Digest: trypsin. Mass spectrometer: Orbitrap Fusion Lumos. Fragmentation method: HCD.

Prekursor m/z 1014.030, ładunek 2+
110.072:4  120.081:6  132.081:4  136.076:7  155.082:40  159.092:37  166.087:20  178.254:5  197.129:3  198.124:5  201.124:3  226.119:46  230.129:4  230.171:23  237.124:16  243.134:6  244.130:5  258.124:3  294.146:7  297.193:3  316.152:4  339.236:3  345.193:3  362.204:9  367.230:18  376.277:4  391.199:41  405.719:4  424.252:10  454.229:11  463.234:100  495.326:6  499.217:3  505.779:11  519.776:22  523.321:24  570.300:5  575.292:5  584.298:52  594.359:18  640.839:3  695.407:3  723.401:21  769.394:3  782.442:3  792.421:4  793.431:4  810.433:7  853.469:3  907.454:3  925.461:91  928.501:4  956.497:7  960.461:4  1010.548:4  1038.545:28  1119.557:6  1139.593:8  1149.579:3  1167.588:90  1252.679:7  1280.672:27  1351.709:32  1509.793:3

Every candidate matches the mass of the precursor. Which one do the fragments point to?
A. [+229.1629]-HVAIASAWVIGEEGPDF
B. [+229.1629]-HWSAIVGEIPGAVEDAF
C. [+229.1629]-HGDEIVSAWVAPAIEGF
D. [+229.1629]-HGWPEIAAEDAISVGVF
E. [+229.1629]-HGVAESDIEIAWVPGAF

E = [+229.1629]-HGVAESDIEIAWVPGAF. Number of matched b and y ions: 2 for A, 3 for B, 5 for C, 3 for D and 19 for E.

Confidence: near certain
Identified fragments:
  110.072 Imm-H
  120.081 Imm-F
  155.082 internal PG
  159.092 Imm-W
  166.087 y1
  197.129 internal VP
  226.119 internal PGA
  230.129 internal AW-28
  230.171 whole tag
  237.124 y2
  243.134 internal IE
  258.124 internal AW
  294.146 y3
  316.152 internal SDI
  339.236 a1
  367.230 b1
  391.199 y4
  424.252 b2
  495.326 a3
  519.776 b8(2+)
  523.321 b3
  575.292 b9-18(2+)
  584.298 b9(2+)
  594.359 b4
  640.839 b10(2+)
  695.407 a5
  723.401 b5
  769.394 b12(2+)
  782.442 a6
  792.421 b6-18
  810.433 b6
  907.454 b7-18
  925.461 b7
  1010.548 a8
  1038.545 b8
  1139.593 a9
  1149.579 b9-18
  1167.588 b9
  1252.679 a10
  1280.672 b10
  1351.709 b11